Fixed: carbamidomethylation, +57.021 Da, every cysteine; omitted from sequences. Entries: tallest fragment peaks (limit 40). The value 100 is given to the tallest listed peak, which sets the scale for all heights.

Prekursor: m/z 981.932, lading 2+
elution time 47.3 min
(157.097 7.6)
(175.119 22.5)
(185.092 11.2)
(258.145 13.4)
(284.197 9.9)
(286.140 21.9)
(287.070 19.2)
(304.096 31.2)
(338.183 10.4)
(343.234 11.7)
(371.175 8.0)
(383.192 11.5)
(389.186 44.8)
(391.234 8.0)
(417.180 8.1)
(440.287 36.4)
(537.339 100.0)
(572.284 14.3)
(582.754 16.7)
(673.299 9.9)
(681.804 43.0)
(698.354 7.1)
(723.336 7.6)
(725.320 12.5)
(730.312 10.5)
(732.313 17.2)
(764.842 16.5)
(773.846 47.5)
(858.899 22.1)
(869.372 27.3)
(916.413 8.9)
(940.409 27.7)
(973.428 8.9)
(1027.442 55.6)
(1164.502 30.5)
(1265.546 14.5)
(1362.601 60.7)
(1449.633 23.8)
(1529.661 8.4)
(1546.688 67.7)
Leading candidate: MN(deam)GLPSPTHSAHCSFYR (confident, 99%)
Mods: deamidation on N2
Calculated mass: 1961.8513 Da
Explained intensity: 76%
Backbone bonds with an ion: 15 of 16
From protein: Neuronal migration protein doublecortin (DCX, O43602)
Organism: Homo sapiens
Annotated peaks:
(157.097 7.6) = internal PS-CO
(175.119 22.5) = y1
(185.092 11.2) = internal PS
(258.145 13.4) = n/a
(284.197 9.9) = n/a
(286.140 21.9) = internal N(deam)GL
(287.070 19.2) = b3-NH3
(304.096 31.2) = b3
(338.183 10.4) = y2
(343.234 11.7) = n/a
(371.175 8.0) = n/a
(383.192 11.5) = internal N(deam)GLP
(389.186 44.8) = a4
(391.234 8.0) = n/a
(417.180 8.1) = b4
(440.287 36.4) = n/a
(537.339 100.0) = n/a
(572.284 14.3) = y4
(582.754 16.7) = y9++
(673.299 9.9) = n/a
(681.804 43.0) = y11++
(698.354 7.1) = n/a
(723.336 7.6) = n/a
(725.320 12.5) = y12++
(730.312 10.5) = n/a
(732.313 17.2) = y5
(764.842 16.5) = y13-H2O++
(773.846 47.5) = y13++
(858.899 22.1) = y15++
(869.372 27.3) = y6
(916.413 8.9) = y16++
(940.409 27.7) = y7
(973.428 8.9) = p-NH3++
(1027.442 55.6) = y8
(1164.502 30.5) = y9
(1265.546 14.5) = y10
(1362.601 60.7) = y11
(1449.633 23.8) = y12
(1529.661 8.4) = y13-NH3
(1546.688 67.7) = y13

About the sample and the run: This sample is of Homo sapiens origin. Sample details: clinical group: histologically normal; time: fetal; material: brain; extract: basic reversed-phase peptide fractionation; method: basic reversed-phase fractionation, LTQ Orbitrap Elite; fraction: 09. The peptides come from proteins digested with trypsin. Fragmentation was done with HCD.